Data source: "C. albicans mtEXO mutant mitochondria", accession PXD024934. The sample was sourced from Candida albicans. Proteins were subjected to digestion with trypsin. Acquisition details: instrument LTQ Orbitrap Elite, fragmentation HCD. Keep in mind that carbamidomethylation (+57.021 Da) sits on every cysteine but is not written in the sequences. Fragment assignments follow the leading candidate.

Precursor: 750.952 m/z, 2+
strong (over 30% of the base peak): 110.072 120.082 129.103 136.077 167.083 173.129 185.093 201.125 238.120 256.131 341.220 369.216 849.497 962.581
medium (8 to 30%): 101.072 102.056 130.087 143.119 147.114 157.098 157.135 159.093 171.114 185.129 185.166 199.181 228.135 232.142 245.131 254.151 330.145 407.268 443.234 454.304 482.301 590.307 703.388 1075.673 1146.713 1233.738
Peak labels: 120.082 = immonium F; 129.103 = y1-H2O+; 130.087 = y1-NH3+; 143.119 = a2+; 147.114 = y1+; 171.114 = b2+; 238.120 = internal APS-H2O; 256.131 = internal APS; 369.216 = internal PSAI; 407.268 = y3+; 443.234 = internal LPTM; 482.301 = internal PSAIL; 590.307 = internal PTMLF; 703.388 = internal PTMLFL; 849.497 = y7+; 962.581 = y8+; 1075.673 = y9+; 1146.713 = y10+; 1233.738 = y11+
Proposed sequence: VAPSAILPTMLFLK (99%)
Modifications: none
Monoisotopic mass: 1499.8786 Da
Share of listed intensity explained: 58%
Bond coverage: 8 of 13
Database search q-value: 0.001
Precursor neutral mass: 1499.889 Da
Specificity: one end was not made by the enzyme